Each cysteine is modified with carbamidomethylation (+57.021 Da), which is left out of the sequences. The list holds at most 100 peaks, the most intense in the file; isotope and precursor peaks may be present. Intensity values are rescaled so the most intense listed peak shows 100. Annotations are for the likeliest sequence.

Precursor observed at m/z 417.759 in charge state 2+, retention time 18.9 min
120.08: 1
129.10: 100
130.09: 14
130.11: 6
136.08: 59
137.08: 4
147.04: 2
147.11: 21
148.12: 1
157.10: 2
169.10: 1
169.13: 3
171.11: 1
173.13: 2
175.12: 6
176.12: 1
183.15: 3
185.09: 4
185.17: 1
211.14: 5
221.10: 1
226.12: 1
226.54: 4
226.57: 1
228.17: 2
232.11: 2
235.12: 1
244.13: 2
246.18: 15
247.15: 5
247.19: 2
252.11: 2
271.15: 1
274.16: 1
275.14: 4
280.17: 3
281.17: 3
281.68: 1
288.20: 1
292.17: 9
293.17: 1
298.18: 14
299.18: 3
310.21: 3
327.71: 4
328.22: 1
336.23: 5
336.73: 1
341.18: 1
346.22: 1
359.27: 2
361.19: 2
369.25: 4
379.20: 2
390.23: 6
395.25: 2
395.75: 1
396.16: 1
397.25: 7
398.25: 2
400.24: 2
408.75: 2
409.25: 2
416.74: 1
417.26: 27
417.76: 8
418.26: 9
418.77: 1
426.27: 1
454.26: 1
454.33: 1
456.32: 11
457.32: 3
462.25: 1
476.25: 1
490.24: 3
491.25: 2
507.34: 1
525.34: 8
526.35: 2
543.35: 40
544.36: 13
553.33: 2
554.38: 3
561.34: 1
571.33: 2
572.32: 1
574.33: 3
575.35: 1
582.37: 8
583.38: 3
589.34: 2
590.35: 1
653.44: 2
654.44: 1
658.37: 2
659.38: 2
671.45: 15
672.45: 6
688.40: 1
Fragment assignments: 129.10 (y1-H2O); 130.09 (y1-NH3); 130.11 (y1-H2O iso1); 136.08 (imm(Y)); 137.08 (imm(Y) iso1); 147.11 (y1); 148.12 (y1 iso1); 157.10 (int SP-CO); 183.15 (int PI-CO); 185.09 (int SP); 211.14 (int PI); 228.17 (y2-H2O); 246.18 (y2); 247.19 (y2 iso1); 274.16 (b2-H2O); 275.14 (b2-NH3); 280.17 (int SPI-H2O); 292.17 (b2); 293.17 (b2 iso1); 298.18 (int SPI); 299.18 (int SPI iso1); 310.21 (int PIV); 327.71 (y6-NH3++); 328.22 (y6-NH3++ iso1); 336.23 (y6++); 359.27 (y3); 379.20 (b3); 397.25 (int SPIV); 398.25 (int SPIV iso1); 408.75 (p-H2O++); 417.76 (p++); 426.27 (int KSPI); 456.32 (y4); 457.32 (y4 iso1); 476.25 (b4); 525.34 (y5-H2O); 543.35 (y5); 544.36 (y5 iso1); 561.34 (a5); 589.34 (b5); 653.44 (y6-H2O); 671.45 (y6); 672.45 (y6 iso1); 688.40 (b6)
Match: YKSPIVK
Chance of being right: 0.99
Modifications: none
Calculated monoisotopic mass: 833.5011 Da
Explained intensity: 74%
Bond coverage: 6 of 6
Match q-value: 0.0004
From protein: PpiC domain-containing protein (Ferpe_0049, H9U9L8)
Species: Fervidobacterium pennivorans
Measured neutral mass: 833.503 Da
Order not fixed by the main ion series: none

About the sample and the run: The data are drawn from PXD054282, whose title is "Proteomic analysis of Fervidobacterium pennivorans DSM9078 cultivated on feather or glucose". organism=Fervidobacterium pennivorans DSM 9078. Conditions of this sample: strain: DSM 9078; genome: CP003260. Cleaved with trypsin. Data acquired on Orbitrap Exploris 480.